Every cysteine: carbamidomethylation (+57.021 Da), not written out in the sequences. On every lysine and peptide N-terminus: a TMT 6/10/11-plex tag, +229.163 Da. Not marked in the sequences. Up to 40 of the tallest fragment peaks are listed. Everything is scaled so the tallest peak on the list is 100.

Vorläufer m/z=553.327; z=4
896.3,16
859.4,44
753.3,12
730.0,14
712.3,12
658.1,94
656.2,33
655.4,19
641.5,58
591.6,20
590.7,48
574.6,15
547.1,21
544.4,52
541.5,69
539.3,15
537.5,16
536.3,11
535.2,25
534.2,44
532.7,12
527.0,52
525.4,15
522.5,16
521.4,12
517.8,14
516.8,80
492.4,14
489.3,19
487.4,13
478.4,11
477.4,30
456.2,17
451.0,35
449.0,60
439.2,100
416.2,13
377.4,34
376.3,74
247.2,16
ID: HLSGEFGKPYFIK
Confidence: 80%
Other candidates: anything else, 20%
Observed mass: 2209.279 Da
Peak assignments: 376.3: y1 | 439.2: b8 3+ | 449.0: y5 2+ | 451.0: b6 2+ | 489.3: y2 | 539.3: a3 | 656.2: y7 2+ | 658.1: b8 2+ | 753.3: b5 | 896.3: y5

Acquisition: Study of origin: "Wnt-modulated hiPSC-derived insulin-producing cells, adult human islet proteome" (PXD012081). Source organism: Homo sapiens. Sample details: run type: fraction series; material: hiPSC-derived pancreatic endocrine cells and adult pancreatic islets (mixed in TMT pool); extract: basic pH reversed-phase peptide fraction. The proteins had been digested by trypsin. Peptides were fragmented with CID and the spectra were recorded on Orbitrap Fusion. Fragment m/z values are accurate only to about 0.5.